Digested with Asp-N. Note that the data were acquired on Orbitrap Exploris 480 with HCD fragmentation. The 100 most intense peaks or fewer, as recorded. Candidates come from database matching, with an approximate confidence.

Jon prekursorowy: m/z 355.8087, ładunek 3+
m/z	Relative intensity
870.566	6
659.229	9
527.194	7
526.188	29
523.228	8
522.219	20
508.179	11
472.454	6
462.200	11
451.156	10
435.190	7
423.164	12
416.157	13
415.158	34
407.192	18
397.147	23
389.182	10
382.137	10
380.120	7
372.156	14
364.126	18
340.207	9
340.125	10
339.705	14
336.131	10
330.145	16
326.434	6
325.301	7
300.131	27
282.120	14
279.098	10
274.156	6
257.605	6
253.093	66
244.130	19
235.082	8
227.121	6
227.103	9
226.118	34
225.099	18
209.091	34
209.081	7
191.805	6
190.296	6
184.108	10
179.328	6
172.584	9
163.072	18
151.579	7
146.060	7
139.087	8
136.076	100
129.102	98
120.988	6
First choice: DKYDEDHSG
Match probability: 0.99
Formula: C43H60N12O20
Error: -0.4 ppm
Explained intensity: 58%
Cleavages seen: 6 of 8
Order not fixed by the main ion series: D1-K2, S8-G9
Fragment matches: 136.076 (immonium Y), 163.072 (y(2)), 225.099 (int(HS)), 226.118 (b(2)-H2O), 227.103 (b(2)-NH3), 227.121 (b(2)-H2O isotope), 244.130 (b(2)), 253.093 (int(DH)), 279.098 (int(YD)), 282.120 (y(3)-H2O), 300.131 (y(3)), 340.125 (int(DHS)), 364.126 (int(EDH-H2O)), 382.137 (int(EDH)), 389.182 (b(3)-H2O), 397.147 (y(4)-H2O), 407.192 (b(3)), 415.158 (y(4)), 416.157 (y(4) isotope), 522.219 (b(4)), 526.188 (y(5)-H2O), 527.194 (y(5)-H2O isotope), 659.229 (y(6))